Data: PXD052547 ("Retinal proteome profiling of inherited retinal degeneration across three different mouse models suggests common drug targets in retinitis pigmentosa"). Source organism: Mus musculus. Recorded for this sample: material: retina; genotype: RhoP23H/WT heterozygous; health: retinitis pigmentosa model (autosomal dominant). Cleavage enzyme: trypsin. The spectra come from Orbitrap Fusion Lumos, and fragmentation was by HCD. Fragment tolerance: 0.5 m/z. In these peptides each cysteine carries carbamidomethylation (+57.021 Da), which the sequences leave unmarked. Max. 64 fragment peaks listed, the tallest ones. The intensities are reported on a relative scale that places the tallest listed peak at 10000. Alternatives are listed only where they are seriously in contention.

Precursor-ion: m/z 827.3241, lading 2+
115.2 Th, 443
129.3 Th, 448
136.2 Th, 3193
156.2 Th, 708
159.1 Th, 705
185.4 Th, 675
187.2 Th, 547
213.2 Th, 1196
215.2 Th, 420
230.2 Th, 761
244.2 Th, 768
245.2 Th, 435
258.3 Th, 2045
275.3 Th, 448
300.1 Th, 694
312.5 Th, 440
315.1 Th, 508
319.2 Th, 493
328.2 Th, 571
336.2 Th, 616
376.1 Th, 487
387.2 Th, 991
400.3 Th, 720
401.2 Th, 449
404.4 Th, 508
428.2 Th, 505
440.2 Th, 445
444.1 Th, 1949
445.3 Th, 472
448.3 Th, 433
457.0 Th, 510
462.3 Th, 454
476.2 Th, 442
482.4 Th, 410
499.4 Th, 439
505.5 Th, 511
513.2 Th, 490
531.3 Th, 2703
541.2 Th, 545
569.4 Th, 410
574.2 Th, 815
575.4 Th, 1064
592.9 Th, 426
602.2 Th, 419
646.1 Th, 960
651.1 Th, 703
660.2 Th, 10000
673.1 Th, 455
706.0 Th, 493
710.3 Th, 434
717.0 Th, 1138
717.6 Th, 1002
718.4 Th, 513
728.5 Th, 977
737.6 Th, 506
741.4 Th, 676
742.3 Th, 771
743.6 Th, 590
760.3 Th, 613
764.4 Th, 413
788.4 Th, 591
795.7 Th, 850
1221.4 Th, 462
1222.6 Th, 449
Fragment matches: y1+ +H (156.2); y2+ +G (213.2); y3+ +S (300.1); y4+ +S (387.2); y5+ +G (444.1); y6+ +S (531.3); y7+ +W (717.6); y8+ +A (788.4); y11+ +CWS (1221.4); y12++ +P (660.2); y13++ +Y (741.4); b3+ +GDY (336.2); y6-H2O+ (513.2); b5-H2O+ (575.4); immonium Y (136.2); immonium W (159.1); y5+ M+1 (445.3); y7+ M+1 (718.4)
Top hit: GDYPCWSAWSGSSGH (99%)
Elemental formula: C72H92N20O24S; Calculated mass: 1652.6314 Da; Mass error: +1.4 ppm; Explained intensity: 51%; Cleavages seen: 11 of 14; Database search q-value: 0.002; Species: Mus musculus; Measured neutral mass: 1652.634 Da; Specificity: one end was not made by the enzyme; Stretches of unproven order: G1-D2, C5-S7